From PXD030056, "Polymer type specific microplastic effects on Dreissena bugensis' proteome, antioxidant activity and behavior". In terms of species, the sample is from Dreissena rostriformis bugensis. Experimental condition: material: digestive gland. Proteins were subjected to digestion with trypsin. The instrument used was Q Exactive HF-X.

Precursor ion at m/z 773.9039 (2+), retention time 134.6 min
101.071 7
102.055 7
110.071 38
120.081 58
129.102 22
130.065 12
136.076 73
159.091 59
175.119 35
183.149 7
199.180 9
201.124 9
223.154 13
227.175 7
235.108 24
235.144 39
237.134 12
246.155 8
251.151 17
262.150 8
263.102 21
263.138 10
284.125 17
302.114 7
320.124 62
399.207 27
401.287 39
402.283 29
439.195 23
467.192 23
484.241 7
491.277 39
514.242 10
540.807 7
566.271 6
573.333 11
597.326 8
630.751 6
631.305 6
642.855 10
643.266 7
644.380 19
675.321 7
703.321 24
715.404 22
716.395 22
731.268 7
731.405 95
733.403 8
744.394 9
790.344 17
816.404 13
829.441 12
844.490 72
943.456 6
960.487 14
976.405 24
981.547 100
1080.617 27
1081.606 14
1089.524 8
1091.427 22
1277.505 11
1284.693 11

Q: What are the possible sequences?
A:
#1 DFGFVHLSAGDLLR, probability 0.99

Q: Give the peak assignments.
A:
m/z 981.547: y9
m/z 731.405: y7
m/z 844.490: y8
m/z 320.124: b3
m/z 120.081: imm(F)
m/z 401.287: y3
m/z 491.277: y9++
m/z 110.071: imm(H)
m/z 175.119: y1
m/z 1080.617: y10
m/z 703.321: b6
m/z 235.108: a2
m/z 439.195: a4
m/z 467.192: b4
m/z 716.395: y13++
m/z 263.102: b2
m/z 251.151: internal-HL
m/z 816.404: b7
m/z 223.154: internal-HL-CO
m/z 237.134: internal-VH
m/z 573.333: y5
m/z 642.855: y12++
m/z 199.180: internal-LL-CO
m/z 201.124: internal-LS
m/z 675.321: a6
m/z 302.114: b3-H2O
m/z 227.175: internal-LL
m/z 540.807: y10++

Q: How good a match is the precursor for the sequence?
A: The m/z calculates to 773.9043, so the error is -0.5 ppm.

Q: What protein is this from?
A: UMP-CMP kinase (DPMN_073872, A0A9D4BMS1, Dreissena polymorpha), residues 27 to 40.

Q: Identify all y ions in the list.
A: y1, y3, y5, y7, y8, y9, y10, y12 and y13.

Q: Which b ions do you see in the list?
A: b2, b3, b4, b6 and b7.